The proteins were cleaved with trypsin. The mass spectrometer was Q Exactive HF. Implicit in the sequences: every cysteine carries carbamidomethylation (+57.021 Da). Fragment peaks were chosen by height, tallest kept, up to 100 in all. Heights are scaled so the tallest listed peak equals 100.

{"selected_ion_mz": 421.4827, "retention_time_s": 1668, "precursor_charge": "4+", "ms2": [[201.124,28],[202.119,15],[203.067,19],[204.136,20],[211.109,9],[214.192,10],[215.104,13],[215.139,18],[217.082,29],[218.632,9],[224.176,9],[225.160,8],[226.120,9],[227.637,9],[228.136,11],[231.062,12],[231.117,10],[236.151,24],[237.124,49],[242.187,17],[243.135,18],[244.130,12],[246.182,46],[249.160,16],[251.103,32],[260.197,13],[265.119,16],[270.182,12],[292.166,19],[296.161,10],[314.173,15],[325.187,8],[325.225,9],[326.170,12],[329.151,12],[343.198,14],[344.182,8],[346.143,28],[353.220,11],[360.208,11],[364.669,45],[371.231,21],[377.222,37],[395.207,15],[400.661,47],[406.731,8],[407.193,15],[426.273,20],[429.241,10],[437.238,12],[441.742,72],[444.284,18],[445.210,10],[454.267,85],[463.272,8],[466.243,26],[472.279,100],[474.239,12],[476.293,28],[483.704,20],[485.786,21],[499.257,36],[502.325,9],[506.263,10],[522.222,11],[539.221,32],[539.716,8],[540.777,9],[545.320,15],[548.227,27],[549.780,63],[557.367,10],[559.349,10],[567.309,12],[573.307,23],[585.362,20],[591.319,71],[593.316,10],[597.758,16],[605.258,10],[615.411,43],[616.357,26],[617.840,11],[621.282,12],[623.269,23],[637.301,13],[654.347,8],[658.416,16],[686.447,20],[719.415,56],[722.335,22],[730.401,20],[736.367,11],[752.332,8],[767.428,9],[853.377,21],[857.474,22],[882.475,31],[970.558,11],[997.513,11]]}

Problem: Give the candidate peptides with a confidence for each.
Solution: KIETITDYKDVMVK
Confidence in the match: 99%

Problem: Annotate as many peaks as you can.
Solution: y2 = 246.182, y3 = 377.222, y4 = 476.293, y5 = 591.319, y5(2+) = 296.161, y6 = 719.415, y6(2+) = 360.208, y7 = 882.475, y7(2+) = 441.742, y8 = 997.513, y8(2+) = 499.257, y9(2+) = 549.780, b2 = 242.187, b3 = 371.231, b4 = 472.279, b5 = 585.362, y5-H2O = 573.307, y9-H2O(2+) = 540.777, b2-H2O = 224.176, b2-NH3 = 225.160, b3-H2O = 353.220, b4-H2O = 454.267, b4-H2O(2+) = 227.637, b8-NH3(2+) = 474.239, a2 = 214.192, a4 = 444.284, a5 = 557.367, int(IET-H2O) = 326.170, int(KDV) = 343.198, int(IET) = 344.182, int(DVM) = 346.143, int(DYK) = 407.193, int(DVMV) = 445.210, int(YKDV) = 506.263, int(DYKD) = 522.222

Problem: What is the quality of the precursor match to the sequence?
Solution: +3.3 ppm, based on a calculated m/z of 421.4813.

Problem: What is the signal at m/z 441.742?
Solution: The ion y7(2+) accounts for m/z 441.742: the last 7 residues (YKDVMVK), charge 2+.

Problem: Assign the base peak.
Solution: The peak at m/z 472.279 is b4: the first 4 residues (KIET), charge 1+.